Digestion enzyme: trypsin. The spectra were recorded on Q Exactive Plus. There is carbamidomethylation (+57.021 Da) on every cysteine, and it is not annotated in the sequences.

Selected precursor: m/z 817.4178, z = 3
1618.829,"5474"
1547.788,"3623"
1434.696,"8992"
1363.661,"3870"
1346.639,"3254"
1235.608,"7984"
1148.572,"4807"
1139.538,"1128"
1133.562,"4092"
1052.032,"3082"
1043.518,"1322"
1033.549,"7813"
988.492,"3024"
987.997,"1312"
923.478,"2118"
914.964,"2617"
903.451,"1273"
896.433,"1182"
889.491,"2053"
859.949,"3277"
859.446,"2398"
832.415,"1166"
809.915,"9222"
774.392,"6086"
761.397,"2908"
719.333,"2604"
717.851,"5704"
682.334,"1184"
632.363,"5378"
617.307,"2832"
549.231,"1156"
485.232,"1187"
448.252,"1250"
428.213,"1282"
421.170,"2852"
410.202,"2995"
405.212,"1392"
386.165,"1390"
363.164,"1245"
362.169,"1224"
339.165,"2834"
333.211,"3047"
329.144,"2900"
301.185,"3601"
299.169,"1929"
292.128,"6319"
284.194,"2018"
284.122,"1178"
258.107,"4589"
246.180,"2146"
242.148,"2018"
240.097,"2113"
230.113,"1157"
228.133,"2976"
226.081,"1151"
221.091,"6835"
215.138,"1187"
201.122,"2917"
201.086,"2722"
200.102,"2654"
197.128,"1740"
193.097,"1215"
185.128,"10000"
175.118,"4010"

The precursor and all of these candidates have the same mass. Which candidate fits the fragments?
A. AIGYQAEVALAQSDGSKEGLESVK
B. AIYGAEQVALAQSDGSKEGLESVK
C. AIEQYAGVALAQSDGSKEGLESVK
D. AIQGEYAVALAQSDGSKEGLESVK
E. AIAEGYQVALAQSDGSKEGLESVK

Answer: B
Matches among the b and y ions: 23 for A, 25 for B, 22 for C, 21 for D and 22 for E.

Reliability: confident
Marked peaks: b2+ = 185.128, int(YG-CO) = 193.097, int(AQ) = 200.102, int(AE) = 201.086, int(YG) = 221.091, int(QV) = 228.133, int(EQ-CO) = 230.113, int(EQ-H2O) = 240.097, y2+ = 246.180, int(EQ) = 258.107, int(VAL) = 284.194, int(YGA) = 292.128, int(QVA) = 299.169, int(AEQ) = 329.144, y3+ = 333.211, int(GAEQ) = 386.165, b4+ = 405.212, int(YGAE) = 421.170, int(AEQV) = 428.213, y6+ = 632.363, y13++ = 682.334, y14++ = 717.851, y7+ = 761.397, y15++ = 774.392, y16++ = 809.915, b8+ = 832.415, y17++ = 859.446, y17++ M+1 = 859.949, y8+ = 889.491, b9+ = 903.451, y18-NH3++ = 914.964, y18++ = 923.478, y19++ = 987.997, y19++ M+1 = 988.492, y10+ = 1033.549, y21-NH3++ = 1043.518, y21++ = 1052.032, y22++ = 1133.562, y11+ = 1148.572, y12+ = 1235.608, y13-NH3+ = 1346.639, y13+ = 1363.661, y14+ = 1434.696, y15+ = 1547.788, y16+ = 1618.829